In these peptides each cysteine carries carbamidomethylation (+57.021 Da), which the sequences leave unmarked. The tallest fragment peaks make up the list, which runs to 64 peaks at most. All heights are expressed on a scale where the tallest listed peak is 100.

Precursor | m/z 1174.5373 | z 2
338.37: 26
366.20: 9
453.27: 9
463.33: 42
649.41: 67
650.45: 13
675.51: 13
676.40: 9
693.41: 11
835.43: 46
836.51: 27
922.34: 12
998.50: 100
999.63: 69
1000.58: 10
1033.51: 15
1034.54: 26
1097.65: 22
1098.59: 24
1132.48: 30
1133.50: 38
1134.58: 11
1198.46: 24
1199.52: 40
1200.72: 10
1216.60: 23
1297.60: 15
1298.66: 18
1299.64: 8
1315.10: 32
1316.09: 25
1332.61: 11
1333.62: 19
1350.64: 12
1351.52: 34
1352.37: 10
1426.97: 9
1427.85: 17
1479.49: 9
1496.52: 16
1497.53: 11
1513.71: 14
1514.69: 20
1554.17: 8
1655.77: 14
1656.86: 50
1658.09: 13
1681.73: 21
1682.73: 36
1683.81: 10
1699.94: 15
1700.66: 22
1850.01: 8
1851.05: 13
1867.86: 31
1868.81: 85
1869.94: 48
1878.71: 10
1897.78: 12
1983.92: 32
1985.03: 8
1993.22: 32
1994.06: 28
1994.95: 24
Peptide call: EHVDPDTQEVTVYGEPVDYR [0.99]
Formula: C102H150N26O38
Precursor mass error: -0.2 ppm
Backbone bonds with an ion: 11 of 19
Source protein: Uncharacterized RNA pseudouridine synthase YtzG (ytzG, O32068)
Residues: 39-58
Protein's organism: Bacillus subtilis
Neutral mass: 2347.060 Da
Assignments: 366.20 [b3]; 453.27 [y3]; 463.33 [b4-H2O]; 649.41 [y5]; 650.45 [y5 M+1]; 693.41 [b6]; 835.43 [y7]; 836.51 [y7 M+1]; 922.34 [b8]; 998.50 [y8]; 999.63 [y8 M+1]; 1033.51 [b9-H2O]; 1034.54 [b9-NH3]; 1097.65 [y9]; 1132.48 [b10-H2O]; 1133.50 [b10-NH3]; 1134.58 [b10-NH3 M+1]; 1198.46 [y10]; 1297.60 [y11]; 1332.61 [b12-H2O]; 1333.62 [b12-NH3]; 1350.64 [b12]; 1513.71 [b13]; 1655.77 [y14]; 1681.73 [b15-H2O]; 1682.73 [b15-NH3]; 1683.81 [b15-NH3 M+1]; 1867.86 [y16]

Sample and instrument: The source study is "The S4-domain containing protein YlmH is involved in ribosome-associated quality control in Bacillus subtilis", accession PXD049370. Sample: Bacillus subtilis subsp. subtilis str. 168. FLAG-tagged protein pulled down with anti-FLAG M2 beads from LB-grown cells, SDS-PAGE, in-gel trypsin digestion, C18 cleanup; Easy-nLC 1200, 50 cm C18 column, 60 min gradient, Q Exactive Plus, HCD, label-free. Recorded for this sample: strain: 168; material: cells; medium: LB; extract: anti-FLAG affinity pull-down, in-gel tryptic digest. Enzyme: trypsin. The mass spectrometer used for acquisition was Q Exactive Plus. The fragment scans are low resolution (about ±0.5 m/z).